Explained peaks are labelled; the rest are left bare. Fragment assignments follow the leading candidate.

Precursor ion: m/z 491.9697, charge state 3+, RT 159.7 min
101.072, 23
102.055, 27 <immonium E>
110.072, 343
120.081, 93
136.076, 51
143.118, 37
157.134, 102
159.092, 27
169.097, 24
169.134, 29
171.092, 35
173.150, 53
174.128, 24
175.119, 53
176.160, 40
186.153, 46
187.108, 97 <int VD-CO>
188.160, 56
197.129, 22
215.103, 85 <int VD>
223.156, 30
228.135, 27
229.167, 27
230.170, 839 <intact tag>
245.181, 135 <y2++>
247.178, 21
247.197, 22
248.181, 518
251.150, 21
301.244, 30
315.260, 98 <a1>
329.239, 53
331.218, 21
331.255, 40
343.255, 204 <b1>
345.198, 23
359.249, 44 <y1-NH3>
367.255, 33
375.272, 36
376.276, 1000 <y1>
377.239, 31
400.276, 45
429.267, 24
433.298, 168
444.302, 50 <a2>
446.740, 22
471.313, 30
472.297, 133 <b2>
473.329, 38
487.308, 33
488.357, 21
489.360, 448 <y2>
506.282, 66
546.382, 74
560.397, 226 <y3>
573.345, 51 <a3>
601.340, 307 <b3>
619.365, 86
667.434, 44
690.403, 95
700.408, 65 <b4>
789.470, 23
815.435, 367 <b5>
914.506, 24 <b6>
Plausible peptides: {"(+229.16)-IEEVDVALK(+229.16)": 0.99}
Mods: a TMT 6/10/11-plex tag on the N-terminus and a TMT 6/10/11-plex tag on K9; Formula: C61[13C]8H118N12[15N]2O20; Monoisotopic mass: 1472.8856 Da; Intensity explained: 60%; Precursor neutral mass: 1472.887 Da

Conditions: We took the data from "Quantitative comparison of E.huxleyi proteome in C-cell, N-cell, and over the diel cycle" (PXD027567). In terms of species, the sample is from Emiliania huxleyi. enzyme=trypsin. Peptides were fragmented with HCD and the spectra were recorded on Q Exactive HF.